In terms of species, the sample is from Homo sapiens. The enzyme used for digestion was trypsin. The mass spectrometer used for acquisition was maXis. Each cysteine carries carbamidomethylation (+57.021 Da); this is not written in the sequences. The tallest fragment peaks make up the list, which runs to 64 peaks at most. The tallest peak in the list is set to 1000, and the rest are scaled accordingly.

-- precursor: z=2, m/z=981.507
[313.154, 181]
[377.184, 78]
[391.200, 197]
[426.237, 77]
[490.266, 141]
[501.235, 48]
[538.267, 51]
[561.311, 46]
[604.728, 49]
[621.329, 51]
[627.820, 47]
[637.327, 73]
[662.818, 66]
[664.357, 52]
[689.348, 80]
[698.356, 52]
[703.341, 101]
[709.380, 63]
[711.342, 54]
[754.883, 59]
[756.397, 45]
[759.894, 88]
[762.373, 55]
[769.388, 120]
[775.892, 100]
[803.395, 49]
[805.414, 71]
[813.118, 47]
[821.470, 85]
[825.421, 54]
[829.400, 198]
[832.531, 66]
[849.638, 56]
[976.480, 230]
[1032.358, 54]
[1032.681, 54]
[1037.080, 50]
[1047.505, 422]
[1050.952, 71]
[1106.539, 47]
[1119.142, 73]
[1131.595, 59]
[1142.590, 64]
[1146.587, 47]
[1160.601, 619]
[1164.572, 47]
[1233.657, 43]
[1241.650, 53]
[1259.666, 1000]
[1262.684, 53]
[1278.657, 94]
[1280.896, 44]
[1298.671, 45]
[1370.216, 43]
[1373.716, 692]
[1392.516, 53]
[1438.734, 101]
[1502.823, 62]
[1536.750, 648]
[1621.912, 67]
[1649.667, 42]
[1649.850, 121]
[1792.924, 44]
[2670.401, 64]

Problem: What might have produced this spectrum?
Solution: ELDRDTVFALVNYIFF - high

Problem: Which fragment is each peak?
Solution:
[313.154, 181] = y2
[377.184, 78] = int VNY
[391.200, 197] = none
[426.237, 77] = y3
[490.266, 141] = int LVNY
[501.235, 48] = none
[538.267, 51] = int NYIF
[561.311, 46] = none
[604.728, 49] = none
[621.329, 51] = b11-H2O²⁺
[627.820, 47] = none
[637.327, 73] = none
[662.818, 66] = none
[664.357, 52] = none
[689.348, 80] = none
[698.356, 52] = none
[703.341, 101] = y5
[709.380, 63] = none
[711.342, 54] = none
[754.883, 59] = none
[756.397, 45] = none
[759.894, 88] = b13-H2O²⁺
[762.373, 55] = none
[769.388, 120] = none
[775.892, 100] = none
[803.395, 49] = none
[805.414, 71] = none
[813.118, 47] = none
[821.470, 85] = none
[825.421, 54] = b14²⁺
[829.400, 198] = b7
[832.531, 66] = none
[849.638, 56] = none
[976.480, 230] = b8
[1032.358, 54] = none
[1032.681, 54] = none
[1037.080, 50] = none
[1047.505, 422] = b9
[1050.952, 71] = none
[1106.539, 47] = none
[1119.142, 73] = none
[1131.595, 59] = none
[1142.590, 64] = b10-H2O
[1146.587, 47] = none
[1160.601, 619] = b10
[1164.572, 47] = none
[1233.657, 43] = none
[1241.650, 53] = b11-H2O
[1259.666, 1000] = b11
[1262.684, 53] = none
[1278.657, 94] = none
[1280.896, 44] = none
[1298.671, 45] = none
[1370.216, 43] = none
[1373.716, 692] = b12
[1392.516, 53] = none
[1438.734, 101] = none
[1502.823, 62] = none
[1536.750, 648] = b13
[1621.912, 67] = none
[1649.667, 42] = none
[1649.850, 121] = b14
[1792.924, 44] = none
[2670.401, 64] = none

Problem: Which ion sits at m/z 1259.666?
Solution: The signal at m/z 1259.666 corresponds to b11, namely the first 11 residues (ELDRDTVFALV), charge 1+.